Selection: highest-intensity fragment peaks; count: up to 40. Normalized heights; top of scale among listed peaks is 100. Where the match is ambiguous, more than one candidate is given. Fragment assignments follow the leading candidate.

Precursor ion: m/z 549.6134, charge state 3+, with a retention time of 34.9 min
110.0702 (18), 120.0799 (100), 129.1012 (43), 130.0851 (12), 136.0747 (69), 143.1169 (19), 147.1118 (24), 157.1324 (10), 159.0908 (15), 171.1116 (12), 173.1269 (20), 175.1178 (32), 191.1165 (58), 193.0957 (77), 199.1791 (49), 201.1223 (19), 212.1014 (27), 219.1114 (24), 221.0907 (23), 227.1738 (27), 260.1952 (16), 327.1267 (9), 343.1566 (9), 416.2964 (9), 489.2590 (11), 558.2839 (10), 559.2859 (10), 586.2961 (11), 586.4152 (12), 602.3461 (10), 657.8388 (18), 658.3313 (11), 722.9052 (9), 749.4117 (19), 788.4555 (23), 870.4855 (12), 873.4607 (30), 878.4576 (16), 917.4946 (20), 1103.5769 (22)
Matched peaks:
m/z 120.0799: imm F
m/z 159.0908: imm W
m/z 175.1178: y1
m/z 191.1165: a2
m/z 219.1114: b2
m/z 416.2964: y3
m/z 657.8388: y11++
m/z 788.4555: y7
m/z 917.4946: y8
m/z 1103.5769: y9
Top hit: AFNPNWESDGILKR
Estimated confidence: confident
Other contenders: none
Theoretical neutral mass: 1645.8213 Da | Mass error: -1.7 ppm | Share of listed intensity explained: 33% | Backbone bonds with an ion: 7 of 13 | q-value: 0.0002 | Neutral mass: 1645.818 Da | Order taken from the database: A1-F2, P4-N5, S8-I11, L12-K13

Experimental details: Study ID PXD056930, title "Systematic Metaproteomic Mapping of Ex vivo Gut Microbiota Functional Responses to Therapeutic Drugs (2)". Enzyme used for proteolysis: trypsin. Spectra from Orbitrap Exploris 480, fragmentation method HCD.